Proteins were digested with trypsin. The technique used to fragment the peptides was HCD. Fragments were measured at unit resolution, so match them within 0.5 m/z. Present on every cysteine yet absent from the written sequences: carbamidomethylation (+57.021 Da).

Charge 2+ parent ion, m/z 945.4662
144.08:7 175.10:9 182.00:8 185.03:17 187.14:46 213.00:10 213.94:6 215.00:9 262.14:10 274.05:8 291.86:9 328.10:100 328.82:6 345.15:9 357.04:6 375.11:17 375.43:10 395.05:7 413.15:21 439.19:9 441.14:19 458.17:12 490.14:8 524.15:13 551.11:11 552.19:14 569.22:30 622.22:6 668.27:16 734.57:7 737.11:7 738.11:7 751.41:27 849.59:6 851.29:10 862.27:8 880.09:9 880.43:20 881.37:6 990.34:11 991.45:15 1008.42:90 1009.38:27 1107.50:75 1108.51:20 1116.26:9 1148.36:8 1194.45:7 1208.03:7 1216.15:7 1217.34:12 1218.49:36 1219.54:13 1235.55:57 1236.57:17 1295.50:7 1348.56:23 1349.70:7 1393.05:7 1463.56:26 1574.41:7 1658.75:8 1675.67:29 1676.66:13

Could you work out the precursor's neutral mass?
Take the m/z, subtract 1.00728, multiply what remains by 2, and you get 1888.918 Da.

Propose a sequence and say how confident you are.
TLPDDIQVQENFDLSR
Reliability: 99%

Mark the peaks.
y1 (175.10) | a2 (187.14) | b2 (215.00) | y2 (262.14) | y3-H2O (357.04) | y3 (375.11) | y4 (490.14) | b5-H2O (524.15) | y6 (751.41) | y7-H2O (862.27) | y7 (880.43) | y7 13C (881.37) | y8-H2O (990.34) | y8-NH3 (991.45) | y8 (1008.42) | y8 13C (1009.38) | y9 (1107.50) | y9 13C (1108.51) | y10-NH3 (1218.49) | y10-NH3 13C (1219.54) | y10 (1235.55) | y11 (1348.56) | y11 13C (1349.70) | y12 (1463.56) | y14-NH3 (1658.75) | y14 (1675.67) | y14 13C (1676.66)

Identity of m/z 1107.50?
At m/z 1107.50 the ion is y9, which denotes the last 9 residues (VQENFDLSR), charge 1+.

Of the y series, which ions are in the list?
y1, y2, y3, y4, y6, y7, y8, y9, y10, y11, y12 and y14.

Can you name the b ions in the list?
b2.

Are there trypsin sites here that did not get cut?
The peptide contains none.